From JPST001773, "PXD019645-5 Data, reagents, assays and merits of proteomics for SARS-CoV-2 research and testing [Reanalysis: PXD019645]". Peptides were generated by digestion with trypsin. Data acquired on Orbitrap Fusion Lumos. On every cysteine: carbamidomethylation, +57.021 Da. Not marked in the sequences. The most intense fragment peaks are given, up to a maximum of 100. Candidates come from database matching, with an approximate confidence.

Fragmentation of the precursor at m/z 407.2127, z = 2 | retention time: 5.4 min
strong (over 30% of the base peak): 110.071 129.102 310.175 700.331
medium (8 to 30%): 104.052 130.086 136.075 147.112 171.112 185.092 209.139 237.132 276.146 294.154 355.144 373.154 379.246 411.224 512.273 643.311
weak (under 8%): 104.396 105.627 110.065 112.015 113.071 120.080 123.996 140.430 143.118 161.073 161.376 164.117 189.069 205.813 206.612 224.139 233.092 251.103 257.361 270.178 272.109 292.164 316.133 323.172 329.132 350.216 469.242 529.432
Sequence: IGMTTYK
Estimated probability: 99%
Alternatives: n/a
Modifications: none; Bond coverage: 6 of 6; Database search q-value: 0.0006; Residues the ladder does not order: none
Peak annotations: 104.052 (imm(M)); 129.102 (y1-H2O+); 130.086 (y1-NH3+); 136.075 (imm(Y)); 143.118 (a2+); 147.112 (y1+); 161.073 (internal GM-CO); 171.112 (b2+); 189.069 (internal GM); 292.164 (y2-H2O+); 310.175 (y2+); 411.224 (y3+); 512.273 (y4+); 643.311 (y5+); 700.331 (y6+)